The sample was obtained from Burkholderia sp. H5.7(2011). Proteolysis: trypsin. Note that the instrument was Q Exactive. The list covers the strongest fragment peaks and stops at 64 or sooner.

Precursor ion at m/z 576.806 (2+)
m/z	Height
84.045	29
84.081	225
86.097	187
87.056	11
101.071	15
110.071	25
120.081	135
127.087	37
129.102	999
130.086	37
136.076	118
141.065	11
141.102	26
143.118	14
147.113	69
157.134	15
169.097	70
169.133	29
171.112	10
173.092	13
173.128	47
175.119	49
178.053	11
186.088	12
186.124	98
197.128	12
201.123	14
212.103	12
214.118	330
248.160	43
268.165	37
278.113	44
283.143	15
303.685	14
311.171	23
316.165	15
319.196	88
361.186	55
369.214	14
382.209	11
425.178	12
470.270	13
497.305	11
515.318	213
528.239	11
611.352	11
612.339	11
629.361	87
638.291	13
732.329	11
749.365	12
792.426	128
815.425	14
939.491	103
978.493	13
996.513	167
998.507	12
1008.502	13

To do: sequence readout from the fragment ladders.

The precursor has m/z 576.806 and charge 2+, which gives a neutral mass of 1151.597 Da.

With water plus a proton (19.018) as the starting point, the y ladder from the C-terminus reads:
y1 147.113: +128.095 = K
y2 248.160: +101.047 = T
y3 319.196: +71.036 = A
y5 515.318: +196.122 = maybe P + V; order not shown
y6 629.361: +114.043 = N
y7 792.426: +163.065 = Y
y8 939.491: +147.065 = F
y9 996.513: +57.022 = G
Final y -> MH+: 156.09 = V with the terminal +57.02

The b series is read from the N-terminus and starts from a proton (1.007):
b2 214.118: +213.111 = maybe G + R, or N + V; order not shown
b3 361.186: +147.068 = F
b5 638.291: +277.105 = maybe N + Y; order not shown

The steps fix (cam)-VGFYN<196.122>ATK, where a mass stands for residues that they leave open.

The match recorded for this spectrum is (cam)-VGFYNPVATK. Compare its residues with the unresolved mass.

PV accounts for the 196.122 gap (calc. 196.121).
The whole peptide comes to 1151.598 Da, against 1151.597 measured.

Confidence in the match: 90%
Peak annotations:
mz,ion
129.10,a1
214.12,b2
84.08,imm K-NH3
515.32,y5
996.51,y9
120.08,imm F
792.43,y7
136.08,imm Y
939.49,y8
186.12,a2
319.20,y3
629.36,y6
147.11,y1
361.19,b3
278.11,internal YN
248.16,y2
268.17,internal PVA
130.09,y1-NH3
169.13,internal PV-CO
311.17,internal NPV
143.12,internal VA-CO
369.21,internal PVAT
638.29,b5
173.09,internal AT
197.13,internal PV
425.18,internal FYN
212.10,internal NP
382.21,internal NPVA
497.31,y5-H2O
87.06,imm N
612.34,y6-NH3
611.35,y6-H2O
171.11,internal VA